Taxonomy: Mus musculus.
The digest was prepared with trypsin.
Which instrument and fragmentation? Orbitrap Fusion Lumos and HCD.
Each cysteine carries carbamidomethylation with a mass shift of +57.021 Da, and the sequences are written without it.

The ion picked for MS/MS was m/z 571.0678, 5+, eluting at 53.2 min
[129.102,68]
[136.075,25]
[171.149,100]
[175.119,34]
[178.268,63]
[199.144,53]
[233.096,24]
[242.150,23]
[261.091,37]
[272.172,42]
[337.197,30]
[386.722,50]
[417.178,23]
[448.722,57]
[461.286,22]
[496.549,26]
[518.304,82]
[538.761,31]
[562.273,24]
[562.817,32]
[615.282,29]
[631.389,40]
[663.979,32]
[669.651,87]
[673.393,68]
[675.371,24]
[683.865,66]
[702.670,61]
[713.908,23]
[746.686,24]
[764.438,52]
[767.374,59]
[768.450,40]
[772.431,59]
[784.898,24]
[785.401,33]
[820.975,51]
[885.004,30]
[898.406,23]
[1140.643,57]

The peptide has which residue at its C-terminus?
Arginine, symbol R.

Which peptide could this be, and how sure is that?
MEVGPTMVGDEHSDPELMQHLGASKR (99%)

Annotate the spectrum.
175.119: y1+; 233.096: a2+; 242.150: LGA internal; 261.091: b2+; 417.178: b4+; 461.286: y4+; 518.304: y5+; 615.282: b6+; 631.389: y6+; 669.651: y18+++; 683.865: y12++; 702.670: y19+++; 768.450: y7+; 784.898: y14++; 785.401: y14++ M+1